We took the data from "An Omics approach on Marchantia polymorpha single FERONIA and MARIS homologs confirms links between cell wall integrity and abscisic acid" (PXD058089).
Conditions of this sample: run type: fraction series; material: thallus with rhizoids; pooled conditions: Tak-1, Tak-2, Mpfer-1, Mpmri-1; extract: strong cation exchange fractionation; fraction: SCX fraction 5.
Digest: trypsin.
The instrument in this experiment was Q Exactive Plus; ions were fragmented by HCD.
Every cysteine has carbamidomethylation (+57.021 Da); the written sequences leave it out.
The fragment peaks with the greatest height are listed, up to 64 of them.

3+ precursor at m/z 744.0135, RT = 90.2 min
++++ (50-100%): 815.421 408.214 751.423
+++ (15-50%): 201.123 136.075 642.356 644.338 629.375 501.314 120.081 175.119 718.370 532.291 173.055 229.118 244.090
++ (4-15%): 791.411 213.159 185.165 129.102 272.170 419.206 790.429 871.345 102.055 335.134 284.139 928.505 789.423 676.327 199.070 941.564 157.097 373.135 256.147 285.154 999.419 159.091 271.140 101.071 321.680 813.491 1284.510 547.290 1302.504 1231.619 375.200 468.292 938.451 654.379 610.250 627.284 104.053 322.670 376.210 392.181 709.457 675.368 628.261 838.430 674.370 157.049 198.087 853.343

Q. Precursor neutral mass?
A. Using (m/z − 1.00728) × 3, the mass is 2229.019 Da.

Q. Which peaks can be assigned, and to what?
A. 815.42 = y6; 408.21 = y6²⁺; 751.42 = y6-CH4SO; 175.12 = y1; 718.37 = y5; 532.29 = y4; 173.06 = b2; 244.09 = b3; 272.17 = y2; 419.21 = y3; 102.06 = Imm-E; 928.51 = y7; 373.14 = b4; 999.42 = b10; 159.09 = Imm-W; 101.07 = Imm-Q; 1284.51 = b13-H2O; 1231.62 = y10; 468.29 = y4-CH4SO; 610.25 = b7-H2O; 104.05 = Imm-M; 628.26 = b7; 853.34 = b9-H2O

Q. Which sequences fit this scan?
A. DGAEGPTGWQSSELPWLM[+15.9949]PR (confidence 99%)

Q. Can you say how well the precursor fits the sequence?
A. Error +1.2 ppm vs. calculated m/z 744.0126.

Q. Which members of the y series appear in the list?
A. y1, y2, y3, y4, y5, y6, y7 and y10.